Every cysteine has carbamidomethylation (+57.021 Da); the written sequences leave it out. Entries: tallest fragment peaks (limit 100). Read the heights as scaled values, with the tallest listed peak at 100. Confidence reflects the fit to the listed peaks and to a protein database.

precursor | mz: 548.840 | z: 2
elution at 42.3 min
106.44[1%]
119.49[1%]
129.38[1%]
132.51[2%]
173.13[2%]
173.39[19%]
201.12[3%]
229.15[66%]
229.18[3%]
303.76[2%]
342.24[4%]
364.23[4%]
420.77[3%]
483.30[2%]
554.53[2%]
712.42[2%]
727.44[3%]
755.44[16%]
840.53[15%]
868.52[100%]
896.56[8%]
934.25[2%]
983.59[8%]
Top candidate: ISAIRDVLPL
Conf.: 0.99
Modified residues: none
Explained intensity: 83%
Backbone bonds with an ion: 5 of 9
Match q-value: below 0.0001
Observed mass: 1095.665 Da
Cleavage: one end was not made by the enzyme
Interpreted peaks: 229.15 is y2; 342.24 is y3; 896.56 is y8; 983.59 is y9; 201.12 is b2; 755.44 is b7; 868.52 is b8; 483.30 is b9(2+); 173.13 is a2; 840.53 is a8

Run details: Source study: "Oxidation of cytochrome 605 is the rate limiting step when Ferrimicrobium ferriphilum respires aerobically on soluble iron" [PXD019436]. The biological source of the sample is Ferrimicrobium acidiphilum DSM 19497. Conditions of this sample: run type: fraction series; strain: DSM 19497; material: cells; fraction: basic reverse phase fraction 02. Cleaved with trypsin. Which instrument and fragmentation? Orbitrap Fusion and HCD.